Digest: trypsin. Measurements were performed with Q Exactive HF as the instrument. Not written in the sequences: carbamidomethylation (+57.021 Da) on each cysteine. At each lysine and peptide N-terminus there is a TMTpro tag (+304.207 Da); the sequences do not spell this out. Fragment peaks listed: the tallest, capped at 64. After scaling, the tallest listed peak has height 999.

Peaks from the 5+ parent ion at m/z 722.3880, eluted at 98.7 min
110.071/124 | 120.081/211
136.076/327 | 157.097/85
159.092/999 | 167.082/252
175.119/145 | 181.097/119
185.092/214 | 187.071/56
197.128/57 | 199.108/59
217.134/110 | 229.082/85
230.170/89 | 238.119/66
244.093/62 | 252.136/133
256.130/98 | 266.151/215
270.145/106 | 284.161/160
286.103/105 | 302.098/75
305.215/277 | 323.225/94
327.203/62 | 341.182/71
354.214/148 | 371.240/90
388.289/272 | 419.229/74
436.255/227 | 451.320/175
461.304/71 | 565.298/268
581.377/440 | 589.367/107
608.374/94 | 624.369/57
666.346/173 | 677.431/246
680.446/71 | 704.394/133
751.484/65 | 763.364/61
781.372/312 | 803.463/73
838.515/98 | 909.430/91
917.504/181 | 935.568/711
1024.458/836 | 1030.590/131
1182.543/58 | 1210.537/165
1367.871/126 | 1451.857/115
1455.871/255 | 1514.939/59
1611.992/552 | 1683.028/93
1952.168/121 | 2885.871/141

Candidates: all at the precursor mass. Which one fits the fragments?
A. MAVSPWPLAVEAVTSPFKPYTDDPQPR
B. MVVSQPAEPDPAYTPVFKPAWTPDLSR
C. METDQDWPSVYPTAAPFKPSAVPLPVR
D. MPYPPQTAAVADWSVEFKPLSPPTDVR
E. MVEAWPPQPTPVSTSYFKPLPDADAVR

Best fit: C

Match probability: 99%
Fragment ions:
* 175.119 = y1
* 371.240 = y3
* 581.377 = y5
* 680.446 = y6
* 751.484 = y7
* 838.515 = y8
* 935.568 = y9
* 1367.871 = y10
* 1514.939 = y11
* 1611.992 = y12
* 1683.028 = y13
* 1952.168 = y16
* 436.255 = b1
* 565.298 = b2
* 666.346 = b3
* 781.372 = b4
* 909.430 = b5
* 1024.458 = b6
* 1210.537 = b7
* 354.214 = y3-NH3
* 763.364 = b4-H2O
* 1182.543 = a7
* 157.097 = internal PS-CO
* 167.082 = internal PS-H2O
* 181.097 = internal PT-H2O
* 185.092 = internal PS
* 197.128 = internal VP
* 199.108 = internal PT
* 238.119 = internal PSA-H2O
* 244.093 = internal DQ
* 252.136 = internal PTA-H2O
* 256.130 = internal PSA
* 266.151 = internal PSV-H2O
* 270.145 = internal PTA
* 284.161 = internal PSV
* 341.182 = internal PTAA
* 677.431 = internal PFK
* 120.081 = immonium F
* 136.076 = immonium Y
* 159.092 = immonium W
* 305.215 = cleaved tag